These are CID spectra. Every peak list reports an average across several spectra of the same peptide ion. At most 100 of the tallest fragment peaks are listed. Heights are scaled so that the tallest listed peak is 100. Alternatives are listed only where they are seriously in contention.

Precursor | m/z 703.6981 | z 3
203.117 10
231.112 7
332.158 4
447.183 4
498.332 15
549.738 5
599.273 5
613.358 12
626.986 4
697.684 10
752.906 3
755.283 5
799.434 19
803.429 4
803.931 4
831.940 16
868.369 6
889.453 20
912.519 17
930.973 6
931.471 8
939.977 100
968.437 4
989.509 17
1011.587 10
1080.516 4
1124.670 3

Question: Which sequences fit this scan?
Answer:
1. MVTDGTENHLVLWDLRPL (confidence 0.99)

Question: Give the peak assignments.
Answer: a2 (203.117); b2 (231.112); b3 (332.158); b4 (447.183); y4 (498.332); b10²⁺ (549.738); b11²⁺ (599.273); y5 (613.358); y16³⁺ (626.986); parent-H2O³⁺ (697.684); y12²⁺ (752.906); y6 (799.434); y13²⁺ (803.429); y13²⁺ iso1 (803.931); y14²⁺ (831.940); y15²⁺ (889.453); y7 (912.519); y16-H2O²⁺ (930.973); y16-NH3²⁺ (931.471); y16²⁺ (939.977); y8 (1011.587); y9 (1124.670)